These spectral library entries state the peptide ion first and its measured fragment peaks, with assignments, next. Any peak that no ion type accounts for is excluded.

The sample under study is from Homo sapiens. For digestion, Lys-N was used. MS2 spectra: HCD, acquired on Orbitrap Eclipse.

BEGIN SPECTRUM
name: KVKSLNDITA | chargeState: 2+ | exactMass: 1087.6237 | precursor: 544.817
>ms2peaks
173.092|13.01 y2-H2O;
191.102|100.00 y2;
201.123|15.52 internal SL;
215.140|8.94 internal IT;
228.171|11.78 b2;
230.078|7.22 internal ND;
343.160|8.90 internal LND;
384.712|28.16 b7-NH3^2;
393.228|65.75 b7^2;
491.782|7.41 b9-NH3^2;
535.811|9.07 precursor-H2O^2;
556.377|7.43 b5;
670.421|14.77 b6;
768.429|18.24 b7-NH3;
785.448|79.49 b7;
861.476|8.34 y8;
870.541|15.17 a8;
881.517|9.94 b8-NH3;
898.525|55.47 b8
END SPECTRUM
Chance of being right: 99%